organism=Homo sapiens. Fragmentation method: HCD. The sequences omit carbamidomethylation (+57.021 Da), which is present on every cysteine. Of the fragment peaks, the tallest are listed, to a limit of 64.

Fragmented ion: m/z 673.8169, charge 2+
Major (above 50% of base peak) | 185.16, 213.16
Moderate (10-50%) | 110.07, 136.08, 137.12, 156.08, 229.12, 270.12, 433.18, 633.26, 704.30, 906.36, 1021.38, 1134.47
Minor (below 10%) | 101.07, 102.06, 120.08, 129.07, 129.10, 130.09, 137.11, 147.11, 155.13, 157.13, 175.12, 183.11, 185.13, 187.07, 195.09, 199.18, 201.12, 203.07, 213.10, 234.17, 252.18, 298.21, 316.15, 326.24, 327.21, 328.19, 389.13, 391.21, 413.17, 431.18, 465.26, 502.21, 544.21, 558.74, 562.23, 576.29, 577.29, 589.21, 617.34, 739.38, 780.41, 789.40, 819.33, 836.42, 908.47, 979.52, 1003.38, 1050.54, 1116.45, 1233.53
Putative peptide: IVLDSDAAEYGGH
Chance of being right: 0.99
Alternative assignments: n/a
Error: +3.1 ppm; Bonds covered: 11 of 12; Protein match: 1,4-alpha-glucan-branching enzyme (GBE1, Q04446); Protein's organism: Homo sapiens
Interpreted peaks: [(185.16, "a2"), (213.16, "b2"), (1134.47, "y11"), (433.18, "y4"), (1021.38, "y10"), (156.08, "y1"), (906.36, "y9"), (270.12, "y3"), (110.07, "immonium H"), (136.08, "immonium Y"), (633.26, "y6"), (229.12, "int. LD"), (704.30, "y7"), (562.23, "y5"), (201.12, "int. LD-CO"), (819.33, "y8"), (213.10, "y2"), (544.21, "y5-H2O"), (1116.45, "y11-H2O"), (102.06, "immonium E"), (316.15, "int. LDS"), (203.07, "int. DS"), (431.18, "int. LDSD"), (328.19, "int. VLD"), (389.13, "int. DSDA"), (1003.38, "y10-H2O"), (326.24, "b3"), (195.09, "y2-H2O"), (187.07, "int. DA"), (558.74, "y11-H2O²⁺")]